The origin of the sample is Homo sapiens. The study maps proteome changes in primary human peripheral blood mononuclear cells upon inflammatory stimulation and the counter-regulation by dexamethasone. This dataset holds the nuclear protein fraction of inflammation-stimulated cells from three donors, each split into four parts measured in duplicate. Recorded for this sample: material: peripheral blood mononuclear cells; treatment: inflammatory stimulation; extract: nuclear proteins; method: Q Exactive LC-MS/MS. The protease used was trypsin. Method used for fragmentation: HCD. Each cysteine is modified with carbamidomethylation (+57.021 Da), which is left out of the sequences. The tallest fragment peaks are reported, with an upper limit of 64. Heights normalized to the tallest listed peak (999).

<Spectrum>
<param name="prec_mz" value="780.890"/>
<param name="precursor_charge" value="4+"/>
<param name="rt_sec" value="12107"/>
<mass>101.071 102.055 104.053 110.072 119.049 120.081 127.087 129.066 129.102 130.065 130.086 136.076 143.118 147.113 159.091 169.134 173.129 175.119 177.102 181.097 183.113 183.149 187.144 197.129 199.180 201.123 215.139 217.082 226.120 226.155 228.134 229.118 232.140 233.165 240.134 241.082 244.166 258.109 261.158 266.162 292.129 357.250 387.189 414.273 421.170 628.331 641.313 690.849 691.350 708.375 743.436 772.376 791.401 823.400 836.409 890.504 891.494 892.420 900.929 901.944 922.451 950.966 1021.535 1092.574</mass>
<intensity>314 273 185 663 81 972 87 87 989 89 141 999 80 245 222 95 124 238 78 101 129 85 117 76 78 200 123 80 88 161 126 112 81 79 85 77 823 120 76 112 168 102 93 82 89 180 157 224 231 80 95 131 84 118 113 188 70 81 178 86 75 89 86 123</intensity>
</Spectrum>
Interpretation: HKNSQLDKNSEVYQEVQAMFDTLGIPK as its M+1 isotope
Assignment confidence: 0.45
Not ruled out: HKNSQLDKNSEVYQEVQ(deam)AMFDTLGIPK, probability 0.40
Protein's organism: Homo sapiens
Precursor neutral mass: 3119.531 Da (M+1 peak)
Peaks accounted for, taking the likeliest candidate: 147.113 is y1 | 244.166 is y2 | 357.250 is y3 | 414.273 is y4 | 743.436 is y7 | 890.504 is y8 | 1021.535 is y9 | 1092.574 is y10 | 266.162 is b2 | 708.375 is b6 | 823.400 is b7 | 641.313 is b11^2 | 690.849 is b12^2 | 772.376 is b13^2 | 836.409 is b14^2 | 900.929 is b15^2 | 129.102 is y1-H2O | 130.086 is y1-NH3 | 226.155 is y2-H2O | 691.350 is b6-NH3 | 892.420 is b15-NH3^2 | 187.144 is internal TL-CO | 197.129 is internal TL-H2O | 201.123 is internal LD-CO | 215.139 is internal TL | 217.082 is internal SE | 228.134 is internal VQ | 229.118 is internal LD | 258.109 is internal QE | 292.129 is internal YQ | 387.189 is internal DTLG | 421.170 is internal YQE | 101.071 is imm Q | 102.055 is imm E | 104.053 is imm M | 110.072 is imm H | 120.081 is imm F | 136.076 is imm Y